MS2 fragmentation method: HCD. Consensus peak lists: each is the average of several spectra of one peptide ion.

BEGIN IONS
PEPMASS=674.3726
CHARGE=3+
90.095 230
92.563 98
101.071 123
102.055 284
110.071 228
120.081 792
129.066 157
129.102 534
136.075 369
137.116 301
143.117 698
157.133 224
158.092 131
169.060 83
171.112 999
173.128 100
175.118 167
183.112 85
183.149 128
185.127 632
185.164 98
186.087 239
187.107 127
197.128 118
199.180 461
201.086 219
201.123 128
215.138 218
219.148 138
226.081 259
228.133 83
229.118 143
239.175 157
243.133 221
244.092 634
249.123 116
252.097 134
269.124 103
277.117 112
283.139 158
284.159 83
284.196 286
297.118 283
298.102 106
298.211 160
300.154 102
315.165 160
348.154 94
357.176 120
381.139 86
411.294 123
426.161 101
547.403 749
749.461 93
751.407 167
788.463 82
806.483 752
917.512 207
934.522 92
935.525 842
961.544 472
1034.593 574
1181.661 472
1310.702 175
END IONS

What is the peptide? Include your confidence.
VALIENAEFVEGSDK(+8.01)LLR(+10.01)
Probability: 0.99
Lower-ranked matches: -

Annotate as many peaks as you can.
185.127: y1, 298.211: y2, 411.294: y3, 547.403: y4, 749.461: y6, 806.483: y7, 935.525: y8, 1034.593: y9, 1181.661: y10, 1310.702: y11, 171.112: b2, 284.196: b3, 917.512: y8-H2O, 143.117: a2, 158.092: internal NA-CO, 186.087: internal NA, 201.086: internal AE, 201.123: internal VE-CO, 215.138: internal IE-CO, 226.081: internal EN-H2O, 229.118: internal VE, 243.133: internal IE, 244.092: internal EN, 249.123: internal EF-CO, 277.117: internal EF, 348.154: internal AEF, 357.176: internal IEN, 102.055: Imm-E, 120.081: Imm-F

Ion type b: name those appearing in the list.
b2 and b3.

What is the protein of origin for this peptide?
Methionine--tRNA ligase (metG, P00959), residues 583 to 600.

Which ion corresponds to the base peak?
The peak at m/z 171.112 is the ion b2, which here means the first 2 residues (VA), charge 1+.

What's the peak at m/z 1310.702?
The ion y11 gives the peak at m/z 1310.702; it corresponds to the last 11 residues (EFVEGSDKLLR), charge 1+.